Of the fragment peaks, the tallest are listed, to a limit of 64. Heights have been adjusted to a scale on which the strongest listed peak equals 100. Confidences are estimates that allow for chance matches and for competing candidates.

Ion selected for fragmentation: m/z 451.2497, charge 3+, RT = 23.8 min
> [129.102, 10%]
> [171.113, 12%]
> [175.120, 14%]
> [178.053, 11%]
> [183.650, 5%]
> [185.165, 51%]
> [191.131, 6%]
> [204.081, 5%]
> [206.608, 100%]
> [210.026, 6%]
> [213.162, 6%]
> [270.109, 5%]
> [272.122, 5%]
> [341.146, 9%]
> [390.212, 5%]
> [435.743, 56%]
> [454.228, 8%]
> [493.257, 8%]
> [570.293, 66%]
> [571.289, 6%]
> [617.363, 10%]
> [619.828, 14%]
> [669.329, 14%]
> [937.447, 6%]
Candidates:
  IVGPDALPERER, probability 90%
Modified residues: none
Formula: C58H98N18O19
Calculated monoisotopic mass: 1350.7256 Da
Error: +1.3 ppm
Explained intensity: 55%
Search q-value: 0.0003
Source protein: A-type ATP synthase subunit A (atpA, Q8U4A6)
Protein positions: 903-914
Organism: Pyrococcus furiosus
Measured neutral mass: 1350.727 Da
Ion assignments: {"570.293": "y10 2+", "435.743": "y7 2+", "185.165": "a2", "669.329": "y5-NH3", "175.120": "y1", "619.828": "y11 2+", "341.146": "internal-GPDA", "493.257": "y8 2+", "213.162": "b2", "270.109": "internal-GPD"}

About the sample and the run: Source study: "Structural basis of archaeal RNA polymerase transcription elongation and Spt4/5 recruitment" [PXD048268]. In terms of species, the sample is from Pyrococcus furiosus. The proteins were cleaved with trypsin. Measurements were performed with Q Exactive HF as the instrument.